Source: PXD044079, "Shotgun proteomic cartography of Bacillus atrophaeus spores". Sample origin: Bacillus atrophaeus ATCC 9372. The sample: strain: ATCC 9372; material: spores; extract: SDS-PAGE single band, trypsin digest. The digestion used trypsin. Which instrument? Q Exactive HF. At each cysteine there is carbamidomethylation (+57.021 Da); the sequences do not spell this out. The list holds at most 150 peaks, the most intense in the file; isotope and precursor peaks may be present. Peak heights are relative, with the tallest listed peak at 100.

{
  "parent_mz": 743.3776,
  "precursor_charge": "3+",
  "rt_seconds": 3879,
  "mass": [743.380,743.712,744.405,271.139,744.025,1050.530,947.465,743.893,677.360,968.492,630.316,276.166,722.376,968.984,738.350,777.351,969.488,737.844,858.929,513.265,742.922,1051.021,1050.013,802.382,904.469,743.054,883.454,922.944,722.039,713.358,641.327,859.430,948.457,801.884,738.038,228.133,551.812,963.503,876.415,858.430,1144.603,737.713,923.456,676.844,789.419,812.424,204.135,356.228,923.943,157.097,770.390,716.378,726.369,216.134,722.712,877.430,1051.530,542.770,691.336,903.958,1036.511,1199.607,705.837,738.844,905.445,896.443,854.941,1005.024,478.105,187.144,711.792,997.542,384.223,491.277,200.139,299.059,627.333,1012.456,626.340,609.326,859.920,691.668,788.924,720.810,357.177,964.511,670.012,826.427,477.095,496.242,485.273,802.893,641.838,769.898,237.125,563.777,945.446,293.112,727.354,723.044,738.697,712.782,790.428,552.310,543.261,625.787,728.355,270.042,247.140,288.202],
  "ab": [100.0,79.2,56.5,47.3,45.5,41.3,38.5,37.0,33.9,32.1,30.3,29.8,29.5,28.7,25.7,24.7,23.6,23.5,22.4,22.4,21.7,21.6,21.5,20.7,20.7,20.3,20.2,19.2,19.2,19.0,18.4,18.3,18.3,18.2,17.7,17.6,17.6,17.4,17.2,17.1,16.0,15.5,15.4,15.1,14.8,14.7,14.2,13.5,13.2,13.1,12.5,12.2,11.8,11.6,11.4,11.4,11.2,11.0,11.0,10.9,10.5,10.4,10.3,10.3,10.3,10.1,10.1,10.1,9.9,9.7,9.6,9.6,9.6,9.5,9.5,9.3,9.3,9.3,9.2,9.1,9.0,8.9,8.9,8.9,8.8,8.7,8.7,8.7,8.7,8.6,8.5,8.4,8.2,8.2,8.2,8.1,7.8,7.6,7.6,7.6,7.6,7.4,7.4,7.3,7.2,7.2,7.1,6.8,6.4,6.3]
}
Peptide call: GVNLEIKGGEFHAVM(+15.99)GPNGTGK (confidence 99%)
Theoretical neutral mass: 2227.1056 Da
Intensity explained: 37%
Protein match: YurY (BATR1942_14270, A0ABN3ZCF9)
Residues: 23-44
Species: Bacillus atrophaeus
Stretches of unproven order: G1-V2, G8-E10, G16-T20, G21-K22
Interpreted peaks:
204.135: y2
630.316: y7
777.351: y8
876.415: y9
947.465: y10
542.770: y11++
737.844: y15++
801.884: y16++
858.430: y17++
922.944: y18++
1036.511: y20++
157.097: b2
271.139: b3
384.223: b4
513.265: b5
626.340: b6
997.542: b10
1144.603: b11
641.327: b12++
676.844: b13++
726.369: b14++
713.358: y8-CH4SO
812.424: y9-CH4SO
883.454: y10-CH4SO
705.837: y15-CH4SO++
826.427: y17-CH4SO++
496.242: b5-NH3
609.326: b6-NH3
356.228: a4
485.273: a5
722.039: prec-CH4SO+++
737.713: prec-NH3+++
357.177: int(NLE)
722.376: prec-CH4SO+++ 13C
722.712: prec-CH4SO+++ 13C2
723.044: prec-CH4SO+++ 13C3
738.350: y15++ 13C
802.382: y16++ 13C
858.929: y17++ 13C
859.430: y17++ 13C2